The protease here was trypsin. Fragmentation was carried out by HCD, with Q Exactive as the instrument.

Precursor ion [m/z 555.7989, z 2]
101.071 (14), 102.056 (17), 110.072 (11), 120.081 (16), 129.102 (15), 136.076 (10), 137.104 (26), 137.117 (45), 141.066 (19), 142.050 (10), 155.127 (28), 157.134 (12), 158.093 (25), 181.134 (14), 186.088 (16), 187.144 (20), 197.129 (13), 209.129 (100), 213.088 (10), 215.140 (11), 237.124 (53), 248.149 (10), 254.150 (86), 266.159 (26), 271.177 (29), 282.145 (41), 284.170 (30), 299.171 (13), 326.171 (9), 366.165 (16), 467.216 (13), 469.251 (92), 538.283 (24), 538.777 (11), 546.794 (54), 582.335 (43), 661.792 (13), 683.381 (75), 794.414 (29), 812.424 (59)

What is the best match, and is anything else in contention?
{"QGIETHLFR[+10.0083]": "highly likely"}

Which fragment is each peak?
582.34: y4, 683.38: y5, 812.42: y6, 186.09: b2, 299.17: b3, 794.41: y6-H2O, 282.15: b3-NH3, 101.07: a1, 158.09: a2, 271.18: a3, 546.79: prec-H2O++, 102.06: E immonium, 110.07: H immonium, 120.08: F immonium

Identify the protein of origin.
Beta-1-syntrophin (SNTB1, Q13884, Homo sapiens), residues 406 to 414.